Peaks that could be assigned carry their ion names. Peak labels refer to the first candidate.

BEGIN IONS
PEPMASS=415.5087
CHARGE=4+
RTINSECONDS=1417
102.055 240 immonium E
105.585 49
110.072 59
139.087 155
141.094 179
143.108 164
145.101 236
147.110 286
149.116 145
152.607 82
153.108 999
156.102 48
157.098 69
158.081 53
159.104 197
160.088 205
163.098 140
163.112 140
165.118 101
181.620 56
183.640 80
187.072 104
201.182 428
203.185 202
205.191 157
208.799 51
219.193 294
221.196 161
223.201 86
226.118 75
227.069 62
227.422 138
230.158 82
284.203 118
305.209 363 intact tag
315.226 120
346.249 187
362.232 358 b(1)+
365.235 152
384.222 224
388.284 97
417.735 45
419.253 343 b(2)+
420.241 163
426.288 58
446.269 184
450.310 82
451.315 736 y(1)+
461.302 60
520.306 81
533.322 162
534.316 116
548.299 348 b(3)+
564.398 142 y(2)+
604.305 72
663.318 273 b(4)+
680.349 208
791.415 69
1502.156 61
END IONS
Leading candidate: [iTRAQ8plex]-GGEDK[iTRAQ8plex]LK[iTRAQ8plex] (prob. 0.99)
Modified residues: an iTRAQ 8-plex tag on the N-terminus, an iTRAQ 8-plex tag on K5 and an iTRAQ 8-plex tag on K7
Calculated monoisotopic mass: 1658.0131 Da
Explained intensity: 27%
Bonds covered: 6 of 6
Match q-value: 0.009
Stretches of unproven order: none

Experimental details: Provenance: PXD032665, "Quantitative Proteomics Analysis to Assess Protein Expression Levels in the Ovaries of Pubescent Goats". Material from Capra hircus was analysed. Recorded for this sample: strain: Anhui white goat; material: ovary; itraq mix: prepubertal and pubertal ovaries. The digestion used trypsin. The peptides were measured on Q Exactive HF.